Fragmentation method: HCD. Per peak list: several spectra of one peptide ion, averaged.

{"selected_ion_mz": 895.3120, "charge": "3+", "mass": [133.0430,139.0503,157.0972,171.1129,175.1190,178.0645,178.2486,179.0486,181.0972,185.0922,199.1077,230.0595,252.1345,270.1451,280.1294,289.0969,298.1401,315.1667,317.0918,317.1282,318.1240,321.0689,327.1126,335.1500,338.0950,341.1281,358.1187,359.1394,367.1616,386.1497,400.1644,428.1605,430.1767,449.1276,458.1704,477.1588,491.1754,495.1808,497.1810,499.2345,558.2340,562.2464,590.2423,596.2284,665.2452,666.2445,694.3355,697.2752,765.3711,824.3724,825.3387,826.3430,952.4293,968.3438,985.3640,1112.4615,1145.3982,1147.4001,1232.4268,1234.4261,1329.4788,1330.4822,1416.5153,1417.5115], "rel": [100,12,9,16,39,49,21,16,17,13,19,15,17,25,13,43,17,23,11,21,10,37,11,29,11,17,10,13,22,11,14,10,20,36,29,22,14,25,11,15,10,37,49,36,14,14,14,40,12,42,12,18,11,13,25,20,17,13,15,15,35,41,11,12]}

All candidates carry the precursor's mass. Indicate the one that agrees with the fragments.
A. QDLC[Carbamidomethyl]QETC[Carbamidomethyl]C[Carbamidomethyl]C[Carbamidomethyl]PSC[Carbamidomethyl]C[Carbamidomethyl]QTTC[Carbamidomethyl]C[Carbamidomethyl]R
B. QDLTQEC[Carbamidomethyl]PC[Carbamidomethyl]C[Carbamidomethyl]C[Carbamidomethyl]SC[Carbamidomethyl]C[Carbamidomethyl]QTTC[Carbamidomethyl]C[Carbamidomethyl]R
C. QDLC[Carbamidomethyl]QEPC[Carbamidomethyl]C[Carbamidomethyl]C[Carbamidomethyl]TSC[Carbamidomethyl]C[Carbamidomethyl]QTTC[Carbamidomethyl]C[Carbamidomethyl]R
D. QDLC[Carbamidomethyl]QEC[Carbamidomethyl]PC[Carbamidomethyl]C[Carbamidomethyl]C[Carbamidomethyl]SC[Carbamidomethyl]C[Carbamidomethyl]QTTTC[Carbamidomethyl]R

The answer is A. The number of matched b and y ions is 11 for A, 9 for B, 9 for C and 2 for D.

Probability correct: 99%
Fragment ions: 133.0430 = immonium C(cam); 175.1190 = y1; 318.1240 = y2-NH3; 335.1500 = y2; 449.1276 = internal-C[Carbamidomethyl]C[Carbamidomethyl]Q; 495.1808 = y3; 596.2284 = y4; 665.2452 = y10++; 697.2752 = y5; 825.3387 = y6; 968.3438 = y7-NH3; 985.3640 = y7; 1145.3982 = y8; 1232.4268 = y9; 1329.4788 = y10; 1330.4822 = y10 13C